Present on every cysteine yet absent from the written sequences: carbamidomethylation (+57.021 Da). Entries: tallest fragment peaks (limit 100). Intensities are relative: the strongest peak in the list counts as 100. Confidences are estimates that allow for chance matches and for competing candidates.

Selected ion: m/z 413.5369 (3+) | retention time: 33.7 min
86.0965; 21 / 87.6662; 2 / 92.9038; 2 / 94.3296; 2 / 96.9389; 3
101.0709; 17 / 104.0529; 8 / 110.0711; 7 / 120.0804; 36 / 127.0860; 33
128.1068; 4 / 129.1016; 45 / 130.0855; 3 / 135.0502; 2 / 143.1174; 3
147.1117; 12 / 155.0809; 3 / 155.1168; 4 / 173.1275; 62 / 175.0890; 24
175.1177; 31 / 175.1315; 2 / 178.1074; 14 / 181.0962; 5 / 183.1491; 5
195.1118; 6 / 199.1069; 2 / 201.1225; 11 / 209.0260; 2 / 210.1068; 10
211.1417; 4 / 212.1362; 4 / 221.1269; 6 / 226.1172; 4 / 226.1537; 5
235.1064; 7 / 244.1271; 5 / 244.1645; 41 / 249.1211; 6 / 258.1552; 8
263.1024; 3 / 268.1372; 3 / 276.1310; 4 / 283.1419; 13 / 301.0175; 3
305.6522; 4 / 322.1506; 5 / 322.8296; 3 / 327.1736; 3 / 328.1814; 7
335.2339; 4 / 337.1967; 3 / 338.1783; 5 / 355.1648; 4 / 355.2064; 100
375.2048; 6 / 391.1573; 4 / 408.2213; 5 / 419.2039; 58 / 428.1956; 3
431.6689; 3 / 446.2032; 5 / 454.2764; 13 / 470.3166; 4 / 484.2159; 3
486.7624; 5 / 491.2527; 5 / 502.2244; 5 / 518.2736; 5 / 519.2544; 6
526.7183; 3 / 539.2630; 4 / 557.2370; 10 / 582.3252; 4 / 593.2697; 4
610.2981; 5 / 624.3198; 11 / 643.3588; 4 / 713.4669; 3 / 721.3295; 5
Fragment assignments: 175.1177 is y(1) +R, 322.1506 is y(2) +M[Oxidation], 419.2039 is y(3) +P, 210.1068 is y(3)^2, 518.2736 is y(4) +V, 446.2032 is b(4), 593.2697 is b(5) +F, 721.3295 is b(6) +Q, 258.1552 is y(2)-CH4SO, 355.2064 is y(3)-CH4SO, 178.1074 is y(3)-CH4SO^2, 454.2764 is y(4)-CH4SO, 428.1956 is b(4)-H2O, 175.0890 is a(2), 391.1573 is DFQ internal, 519.2544 is KDFQ internal, 101.0709 is immonium Q, 104.0529 is immonium M, 120.0804 is immonium F
Sequences that fit:
1) AMKDFQVPM[Oxidation]R | 0.99
PTMs: oxidation on M9 | Monoisotopic mass: 1237.5947 Da | Mass error: -4.7 ppm | Explained intensity: 44% | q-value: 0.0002 | Neutral mass: 1237.589 Da

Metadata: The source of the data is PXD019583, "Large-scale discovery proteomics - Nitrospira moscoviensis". The sample was sourced from Nitrospira moscoviensis. The sample: run type: fraction series; strain: M-1; genome: NZ_CP011801.1; material: cells; medium: NOB mineral salts medium with nitrite; setting: membrane bioreactor, steady state; extract: soluble protein fraction, high pH reversed-phase fractionated; fraction: high pH fraction 5. enzyme=trypsin. MS used: Q Exactive.